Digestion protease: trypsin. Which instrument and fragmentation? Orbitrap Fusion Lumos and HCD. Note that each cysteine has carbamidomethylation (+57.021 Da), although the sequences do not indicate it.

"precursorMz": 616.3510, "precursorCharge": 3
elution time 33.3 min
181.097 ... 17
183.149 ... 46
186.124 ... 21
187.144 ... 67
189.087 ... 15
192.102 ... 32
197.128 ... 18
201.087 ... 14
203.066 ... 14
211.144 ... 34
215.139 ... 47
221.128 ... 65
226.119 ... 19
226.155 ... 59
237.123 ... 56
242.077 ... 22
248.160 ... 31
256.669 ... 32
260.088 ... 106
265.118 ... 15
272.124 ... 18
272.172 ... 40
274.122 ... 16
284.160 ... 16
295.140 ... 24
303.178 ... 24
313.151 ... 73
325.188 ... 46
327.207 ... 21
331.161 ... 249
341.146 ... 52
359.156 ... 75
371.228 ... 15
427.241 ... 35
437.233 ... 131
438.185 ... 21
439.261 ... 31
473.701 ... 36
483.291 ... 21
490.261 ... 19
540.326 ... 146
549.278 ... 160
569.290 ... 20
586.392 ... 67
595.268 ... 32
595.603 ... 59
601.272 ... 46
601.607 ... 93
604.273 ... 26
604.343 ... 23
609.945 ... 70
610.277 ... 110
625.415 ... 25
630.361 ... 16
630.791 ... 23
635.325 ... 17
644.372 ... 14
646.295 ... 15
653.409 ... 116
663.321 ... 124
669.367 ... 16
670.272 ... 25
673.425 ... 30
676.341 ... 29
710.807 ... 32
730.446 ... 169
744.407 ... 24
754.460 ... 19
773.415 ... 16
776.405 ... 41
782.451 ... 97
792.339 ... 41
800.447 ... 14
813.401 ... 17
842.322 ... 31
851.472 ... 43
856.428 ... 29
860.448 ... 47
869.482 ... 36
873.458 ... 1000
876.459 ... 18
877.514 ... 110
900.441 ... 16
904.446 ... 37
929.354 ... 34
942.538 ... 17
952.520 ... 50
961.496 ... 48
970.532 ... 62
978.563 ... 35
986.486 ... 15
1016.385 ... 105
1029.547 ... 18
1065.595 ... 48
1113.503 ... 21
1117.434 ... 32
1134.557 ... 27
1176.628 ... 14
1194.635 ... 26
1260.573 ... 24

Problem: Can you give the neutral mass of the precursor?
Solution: 1846.031 Da, the result of (m/z minus 1.00728) times 3.

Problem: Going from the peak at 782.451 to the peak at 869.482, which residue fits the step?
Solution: The gap equals 87.031 and corresponds to serine (S), which has a residue mass of 87.032.

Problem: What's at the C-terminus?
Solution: Lysine, K.

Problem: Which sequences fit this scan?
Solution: GRNVLIESTFGSPKITK, near certain, 99%

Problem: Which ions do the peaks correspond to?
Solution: y7+ = 730.446; b5+ = 540.326; b6+ = 653.409; y8+ = 877.514; b7+ = 782.451; y5+ = 586.392; b9+ = 970.532; b9-H2O+ = 952.520; y10+ = 1065.595; b8-H2O+ = 851.472; b8+ = 869.482; y9+ = 978.563; b4+ = 427.241; y2+ = 248.160; y8++ = 439.261; y6+ = 673.425; y11+ = 1194.635; a6+ = 625.415; b6++ = 327.207; a7+ = 754.460; a9+ = 942.538; b15++ = 800.447; y11-H2O+ = 1176.628